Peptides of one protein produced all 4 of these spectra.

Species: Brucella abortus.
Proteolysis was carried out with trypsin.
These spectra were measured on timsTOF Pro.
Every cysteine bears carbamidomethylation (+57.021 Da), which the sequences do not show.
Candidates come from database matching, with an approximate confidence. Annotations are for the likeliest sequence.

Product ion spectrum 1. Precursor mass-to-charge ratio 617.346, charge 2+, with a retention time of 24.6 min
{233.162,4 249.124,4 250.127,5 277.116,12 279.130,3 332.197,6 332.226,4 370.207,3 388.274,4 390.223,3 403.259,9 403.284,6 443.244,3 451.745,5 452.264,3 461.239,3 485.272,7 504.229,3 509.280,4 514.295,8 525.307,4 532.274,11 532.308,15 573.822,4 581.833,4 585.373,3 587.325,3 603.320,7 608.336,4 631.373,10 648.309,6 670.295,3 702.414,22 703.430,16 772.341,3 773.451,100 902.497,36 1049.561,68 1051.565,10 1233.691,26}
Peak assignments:
y3 +GKK: 332.23
y4 +A: 403.26
y5 +E: 532.31
y6 +V: 631.37
y7 +A: 702.41
y8 +A: 773.45
y9 +E: 902.50
y9^2: 451.75
y10 +F: 1049.56
y11^2 +I: 581.83
b3 +AIF: 332.20
b4 +E: 461.24
b5 +A: 532.27
b6 +A: 603.32
y5-H2O: 514.30
y9-NH3^2: 443.24
precursor-H2O^2: 608.34
precursor: 1233.69
FE-CO internal: 249.12
FE internal: 277.12
Top candidate: AIFEAAVEAGKK 99%

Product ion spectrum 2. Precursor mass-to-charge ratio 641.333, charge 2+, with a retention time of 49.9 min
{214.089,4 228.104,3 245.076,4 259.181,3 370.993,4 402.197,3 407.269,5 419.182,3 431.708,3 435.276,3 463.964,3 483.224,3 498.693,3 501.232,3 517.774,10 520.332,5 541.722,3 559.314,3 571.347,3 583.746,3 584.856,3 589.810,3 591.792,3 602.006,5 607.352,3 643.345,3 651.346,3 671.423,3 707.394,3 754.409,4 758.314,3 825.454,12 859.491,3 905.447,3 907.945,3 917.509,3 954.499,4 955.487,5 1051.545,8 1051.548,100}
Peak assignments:
y3 +FLK: 407.27
y5 +AE: 607.35
y6 +F: 754.41
y7 +A: 825.45
y8 +E: 954.50
y9 +P: 1051.55
y10^2 +M: 591.79
Top candidate: VMPEAFAEFLK 99%

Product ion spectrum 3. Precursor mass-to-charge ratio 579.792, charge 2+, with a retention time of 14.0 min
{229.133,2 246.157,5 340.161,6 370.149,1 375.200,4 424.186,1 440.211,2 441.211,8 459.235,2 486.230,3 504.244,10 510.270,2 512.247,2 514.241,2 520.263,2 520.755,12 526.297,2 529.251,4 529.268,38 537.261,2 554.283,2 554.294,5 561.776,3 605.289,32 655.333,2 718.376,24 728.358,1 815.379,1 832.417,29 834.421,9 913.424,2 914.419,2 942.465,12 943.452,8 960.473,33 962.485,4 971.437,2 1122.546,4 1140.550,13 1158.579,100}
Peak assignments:
y2 +AR: 246.16
y3 +E: 375.20
y4 +E: 504.24
y5 +T: 605.29
y6 +I: 718.38
y7 +N: 832.42
y8 +Q: 960.47
y9^2 +P: 529.27
b4: 441.21
b5 +I: 554.29
b6 +T: 655.33
b8 +EE: 913.42
y2-NH3: 229.13
y4-H2O: 486.23
y7-NH3: 815.38
y8-H2O: 942.47
y8-NH3: 943.45
y9-H2O^2: 520.26
y9-NH3^2: 520.76
b4-NH3: 424.19
b5-NH3: 537.26
a5: 526.30
precursor: 1158.58
PQN internal: 340.16
Top candidate: TPQNITEEAR 99%

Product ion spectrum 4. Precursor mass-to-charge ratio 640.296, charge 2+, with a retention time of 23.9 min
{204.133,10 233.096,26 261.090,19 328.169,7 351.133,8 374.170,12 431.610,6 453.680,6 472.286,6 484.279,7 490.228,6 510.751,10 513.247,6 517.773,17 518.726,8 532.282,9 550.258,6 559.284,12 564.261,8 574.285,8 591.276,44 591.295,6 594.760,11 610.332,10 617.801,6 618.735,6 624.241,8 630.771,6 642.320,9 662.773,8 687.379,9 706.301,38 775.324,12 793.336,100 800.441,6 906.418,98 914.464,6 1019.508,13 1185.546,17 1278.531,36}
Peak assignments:
y4: 490.23
y5 +T: 591.28
y6 +D: 706.30
y7 +S: 793.34
y8 +L: 906.42
y9 +I: 1019.51
b2 +EM: 261.09
b3 +I: 374.17
b5 +LS: 574.29
y7-H2O: 775.32
a2: 233.10
Top candidate: EMILSDTEEGR 99%

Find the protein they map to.
Pyruvate, phosphate dikinase (ppdK, Q57EM2).

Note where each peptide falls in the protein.
TPQNITEEAR (290-299), VMPEAFAEFLK (312-322), EMILSDTEEGR (590-600), AIFEAAVEAGKK (696-707).

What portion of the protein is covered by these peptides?
5% coverage, from 44 of 887 residues.